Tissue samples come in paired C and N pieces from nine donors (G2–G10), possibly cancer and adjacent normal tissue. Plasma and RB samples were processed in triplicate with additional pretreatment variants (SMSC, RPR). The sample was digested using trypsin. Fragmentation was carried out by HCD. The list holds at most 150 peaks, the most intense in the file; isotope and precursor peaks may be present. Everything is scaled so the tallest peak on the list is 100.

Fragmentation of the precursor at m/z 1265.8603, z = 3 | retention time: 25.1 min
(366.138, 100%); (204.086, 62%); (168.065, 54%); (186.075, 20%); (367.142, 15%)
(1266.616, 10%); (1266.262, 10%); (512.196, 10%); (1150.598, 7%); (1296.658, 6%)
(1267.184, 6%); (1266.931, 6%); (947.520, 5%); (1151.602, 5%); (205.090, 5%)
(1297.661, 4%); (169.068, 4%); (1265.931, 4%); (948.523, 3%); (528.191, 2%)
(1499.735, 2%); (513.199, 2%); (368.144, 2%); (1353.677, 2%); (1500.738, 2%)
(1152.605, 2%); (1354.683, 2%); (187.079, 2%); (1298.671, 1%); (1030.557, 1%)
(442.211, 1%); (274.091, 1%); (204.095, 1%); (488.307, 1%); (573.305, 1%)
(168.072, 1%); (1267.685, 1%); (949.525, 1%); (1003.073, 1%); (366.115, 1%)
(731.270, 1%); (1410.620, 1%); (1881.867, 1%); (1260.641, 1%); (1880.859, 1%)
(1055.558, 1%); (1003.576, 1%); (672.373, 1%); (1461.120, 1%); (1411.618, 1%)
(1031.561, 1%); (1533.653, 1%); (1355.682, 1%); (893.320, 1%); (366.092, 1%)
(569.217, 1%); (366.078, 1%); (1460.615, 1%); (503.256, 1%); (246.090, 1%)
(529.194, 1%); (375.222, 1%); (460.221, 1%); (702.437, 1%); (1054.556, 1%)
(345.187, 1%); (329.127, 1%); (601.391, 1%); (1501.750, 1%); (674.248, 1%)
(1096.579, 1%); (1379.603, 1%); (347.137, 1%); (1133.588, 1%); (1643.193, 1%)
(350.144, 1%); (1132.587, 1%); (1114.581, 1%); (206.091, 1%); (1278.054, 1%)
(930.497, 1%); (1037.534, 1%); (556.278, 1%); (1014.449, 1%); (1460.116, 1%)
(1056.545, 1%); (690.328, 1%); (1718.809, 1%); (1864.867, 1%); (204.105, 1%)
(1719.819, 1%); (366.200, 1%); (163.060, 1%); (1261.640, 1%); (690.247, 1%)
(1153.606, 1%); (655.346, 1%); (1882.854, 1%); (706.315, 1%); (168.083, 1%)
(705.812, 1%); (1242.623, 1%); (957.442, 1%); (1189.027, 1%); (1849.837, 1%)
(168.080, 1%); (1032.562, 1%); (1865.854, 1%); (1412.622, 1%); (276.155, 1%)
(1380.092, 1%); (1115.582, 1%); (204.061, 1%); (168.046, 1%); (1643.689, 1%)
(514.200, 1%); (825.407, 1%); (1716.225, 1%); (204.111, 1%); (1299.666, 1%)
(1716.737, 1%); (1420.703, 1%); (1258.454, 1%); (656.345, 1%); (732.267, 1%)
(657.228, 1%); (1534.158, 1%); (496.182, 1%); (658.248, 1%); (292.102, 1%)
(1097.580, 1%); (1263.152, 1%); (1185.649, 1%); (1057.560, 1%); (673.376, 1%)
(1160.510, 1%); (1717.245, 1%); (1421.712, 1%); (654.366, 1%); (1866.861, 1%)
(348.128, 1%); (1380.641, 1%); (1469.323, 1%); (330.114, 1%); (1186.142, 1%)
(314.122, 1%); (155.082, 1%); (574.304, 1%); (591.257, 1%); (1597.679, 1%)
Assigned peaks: {"488.31": "y4", "573.31": "b5", "442.21": "b4-H2O", "168.07": "HexNAc-2H2O", "186.08": "HexNAc-H2O", "204.09": "HexNAc", "366.14": "HexHexNAc", "512.20": "HexHexNAcFuc", "528.19": "Hex2HexNAc", "947.52": "Y0", "1150.60": "Y1", "1296.66": "Y1+Fuc", "1353.68": "Y2", "1499.74": "Y2+Fuc", "187.08": "HexNAc-H2O isotope", "367.14": "HexHexNAc isotope", "368.14": "HexHexNAc 2nd isotope", "513.20": "HexHexNAcFuc isotope", "514.20": "HexHexNAcFuc 2nd isotope", "529.19": "Hex2HexNAc isotope", "574.30": "b5 isotope", "948.52": "Y0 isotope", "949.53": "Y0 2nd isotope", "1151.60": "Y1 isotope", "1152.61": "Y1 2nd isotope", "1153.61": "Y1 3rd isotope", "1297.66": "Y1+Fuc isotope", "1298.67": "Y1+Fuc 2nd isotope", "1299.67": "Y1+Fuc 3rd isotope", "1354.68": "Y2 isotope", "1355.68": "Y2 2nd isotope", "1500.74": "Y2+Fuc isotope", "1501.75": "Y2+Fuc 2nd isotope"}
Candidate: NMTLLVEK with an N-glycan of about 2848 Da, composition not settled
Probability: 90%
Neutral mass: 3794.559 Da